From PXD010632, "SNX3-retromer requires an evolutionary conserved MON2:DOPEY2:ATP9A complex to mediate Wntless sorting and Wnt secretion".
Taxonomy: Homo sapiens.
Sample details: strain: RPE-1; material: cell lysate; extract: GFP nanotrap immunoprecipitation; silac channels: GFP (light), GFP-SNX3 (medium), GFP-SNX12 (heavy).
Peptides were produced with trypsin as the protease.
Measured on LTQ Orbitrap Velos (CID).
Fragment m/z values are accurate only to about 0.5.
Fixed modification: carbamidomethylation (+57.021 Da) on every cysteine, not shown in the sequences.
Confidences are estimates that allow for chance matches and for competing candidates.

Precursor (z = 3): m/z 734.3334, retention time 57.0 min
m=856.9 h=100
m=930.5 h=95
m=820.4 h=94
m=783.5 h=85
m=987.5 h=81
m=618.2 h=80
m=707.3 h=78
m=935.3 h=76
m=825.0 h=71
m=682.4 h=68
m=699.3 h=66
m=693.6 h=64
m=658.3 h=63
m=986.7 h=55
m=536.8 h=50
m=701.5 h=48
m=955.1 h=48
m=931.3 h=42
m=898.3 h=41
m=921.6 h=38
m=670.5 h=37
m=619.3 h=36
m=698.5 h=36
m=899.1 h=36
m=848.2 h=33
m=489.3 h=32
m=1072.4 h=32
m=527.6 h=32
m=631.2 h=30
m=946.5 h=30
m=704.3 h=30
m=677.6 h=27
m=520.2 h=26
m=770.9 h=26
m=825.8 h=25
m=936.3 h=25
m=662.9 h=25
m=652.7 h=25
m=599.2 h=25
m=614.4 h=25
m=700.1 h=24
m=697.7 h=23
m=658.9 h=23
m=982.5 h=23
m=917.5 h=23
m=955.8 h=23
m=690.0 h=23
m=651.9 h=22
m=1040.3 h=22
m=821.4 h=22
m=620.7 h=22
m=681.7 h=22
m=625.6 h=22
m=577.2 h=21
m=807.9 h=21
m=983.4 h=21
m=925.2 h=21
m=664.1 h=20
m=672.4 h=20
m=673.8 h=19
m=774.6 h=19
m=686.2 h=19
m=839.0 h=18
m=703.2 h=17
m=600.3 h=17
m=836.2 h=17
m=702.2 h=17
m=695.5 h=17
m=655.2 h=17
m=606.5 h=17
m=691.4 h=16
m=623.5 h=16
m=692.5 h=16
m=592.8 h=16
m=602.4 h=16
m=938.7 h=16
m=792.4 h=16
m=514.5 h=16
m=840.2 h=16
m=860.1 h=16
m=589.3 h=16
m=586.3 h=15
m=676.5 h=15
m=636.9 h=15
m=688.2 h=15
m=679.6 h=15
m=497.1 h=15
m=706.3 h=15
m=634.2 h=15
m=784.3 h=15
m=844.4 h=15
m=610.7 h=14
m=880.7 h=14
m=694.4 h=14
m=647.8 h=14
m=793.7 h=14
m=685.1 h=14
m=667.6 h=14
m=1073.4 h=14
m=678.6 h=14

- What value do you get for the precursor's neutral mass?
  2199.978 Da, the result of (m/z minus 1.00728) times 3.

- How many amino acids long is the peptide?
  19 residues long.

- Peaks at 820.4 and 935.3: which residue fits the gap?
  That is a gap of 114.9, so it matches aspartate (D) (residue mass 115.0).

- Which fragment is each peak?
  820.4: y8
935.3: y9 +D
1072.4: y10 +H
536.8: y10²⁺
682.4: y12²⁺ +KY
783.5: y14²⁺ +SD
930.5: y16²⁺ +FM(+15.99)
792.4: b13²⁺
489.3: y5 or b4
618.2: y6 or y11²⁺
691.4: b11²⁺ or y18³⁺
856.9: y15²⁺ or b14²⁺
821.4: y8 13C
936.3: y9 13C
1073.4: y10 13C

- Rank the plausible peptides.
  {"EVIFM(+15.99)SDKYHDSDEATAAR": 0.99}

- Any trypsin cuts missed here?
  Missed cleavages: 1; C-terminal to K8.

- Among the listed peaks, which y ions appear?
  y8, y9, y10, y12, y14 and y16.